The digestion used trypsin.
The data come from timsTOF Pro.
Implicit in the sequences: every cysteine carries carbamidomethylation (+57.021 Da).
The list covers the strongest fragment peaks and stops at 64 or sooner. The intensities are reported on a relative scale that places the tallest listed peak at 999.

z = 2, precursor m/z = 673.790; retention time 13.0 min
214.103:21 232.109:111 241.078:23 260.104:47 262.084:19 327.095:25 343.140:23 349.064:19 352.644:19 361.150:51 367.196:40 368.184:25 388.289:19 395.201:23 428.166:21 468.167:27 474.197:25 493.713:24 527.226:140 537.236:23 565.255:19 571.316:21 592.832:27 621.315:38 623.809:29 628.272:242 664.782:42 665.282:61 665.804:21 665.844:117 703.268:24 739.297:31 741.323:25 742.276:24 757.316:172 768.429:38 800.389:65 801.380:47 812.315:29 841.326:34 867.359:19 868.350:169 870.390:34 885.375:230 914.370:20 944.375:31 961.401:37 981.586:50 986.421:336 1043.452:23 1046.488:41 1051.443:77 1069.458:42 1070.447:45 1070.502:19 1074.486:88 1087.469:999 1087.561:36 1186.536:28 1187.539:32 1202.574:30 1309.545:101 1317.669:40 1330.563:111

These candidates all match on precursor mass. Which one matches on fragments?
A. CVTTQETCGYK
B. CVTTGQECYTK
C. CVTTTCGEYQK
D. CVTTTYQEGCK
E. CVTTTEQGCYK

Answer: A
Matches among the b and y ions: 11 for A, 7 for B, 7 for C, 7 for D and 8 for E.

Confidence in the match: very high
Ion assignments: {"a2": 232.109, "b2": 260.104, "internal TC": 262.084, "b3-H2O": 343.140, "b3": 361.150, "y3": 367.196, "y8^2": 493.713, "y4": 527.226, "y5": 628.272, "precursor-H2O^2": 664.782, "precursor-H2O^2+i": 665.282, "y6": 757.316, "y7-H2O": 867.359, "y7-NH3": 868.350, "y7": 885.375, "y8": 986.421, "y9-H2O": 1069.458, "y9-NH3": 1070.447, "y9": 1087.469, "y10": 1186.536, "y10+i": 1187.539}